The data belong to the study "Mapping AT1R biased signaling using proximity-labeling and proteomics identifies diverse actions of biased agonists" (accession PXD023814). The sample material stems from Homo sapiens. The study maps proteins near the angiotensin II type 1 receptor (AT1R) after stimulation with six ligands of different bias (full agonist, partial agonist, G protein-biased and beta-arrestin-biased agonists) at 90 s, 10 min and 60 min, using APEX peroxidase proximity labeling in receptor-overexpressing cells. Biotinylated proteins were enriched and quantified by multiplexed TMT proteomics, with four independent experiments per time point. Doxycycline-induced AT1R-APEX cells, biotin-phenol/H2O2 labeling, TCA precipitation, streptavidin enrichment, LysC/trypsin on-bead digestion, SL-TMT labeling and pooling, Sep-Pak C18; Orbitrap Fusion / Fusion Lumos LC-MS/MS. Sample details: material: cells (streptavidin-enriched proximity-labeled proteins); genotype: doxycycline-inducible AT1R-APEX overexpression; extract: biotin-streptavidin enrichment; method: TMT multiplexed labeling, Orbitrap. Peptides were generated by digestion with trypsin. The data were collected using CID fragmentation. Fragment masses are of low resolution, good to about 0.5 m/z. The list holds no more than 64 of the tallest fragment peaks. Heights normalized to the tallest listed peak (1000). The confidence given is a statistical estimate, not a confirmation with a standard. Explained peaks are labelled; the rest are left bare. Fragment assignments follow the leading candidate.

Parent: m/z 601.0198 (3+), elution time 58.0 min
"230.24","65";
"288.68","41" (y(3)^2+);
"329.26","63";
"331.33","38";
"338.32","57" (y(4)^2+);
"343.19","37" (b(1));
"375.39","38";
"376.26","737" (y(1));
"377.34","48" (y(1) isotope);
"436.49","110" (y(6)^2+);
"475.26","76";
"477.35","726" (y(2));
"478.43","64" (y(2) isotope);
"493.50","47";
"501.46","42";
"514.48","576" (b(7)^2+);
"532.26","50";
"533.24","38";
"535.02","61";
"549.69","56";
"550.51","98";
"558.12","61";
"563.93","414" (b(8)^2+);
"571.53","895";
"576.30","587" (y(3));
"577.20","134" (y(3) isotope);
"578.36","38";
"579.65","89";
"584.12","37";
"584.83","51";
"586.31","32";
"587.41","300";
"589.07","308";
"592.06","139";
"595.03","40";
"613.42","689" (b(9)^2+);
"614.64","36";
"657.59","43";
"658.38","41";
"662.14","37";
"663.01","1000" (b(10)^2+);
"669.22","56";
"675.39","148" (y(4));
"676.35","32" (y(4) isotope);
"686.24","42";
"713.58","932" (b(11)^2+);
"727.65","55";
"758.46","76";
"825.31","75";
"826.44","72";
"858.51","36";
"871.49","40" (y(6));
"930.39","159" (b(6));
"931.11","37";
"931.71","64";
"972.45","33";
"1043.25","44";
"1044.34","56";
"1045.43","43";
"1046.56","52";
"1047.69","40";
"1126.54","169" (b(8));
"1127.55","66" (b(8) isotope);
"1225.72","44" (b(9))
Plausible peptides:
1. [+229.1629]-LLN[+0.9840]DEDPVVVTK[+229.1629] (0.95)
PTMs: a TMT 6/10/11-plex tag on the N-terminus, deamidation on N3 and a TMT 6/10/11-plex tag on K12 | Matched intensity: 65% | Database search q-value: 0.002 | Species: Homo sapiens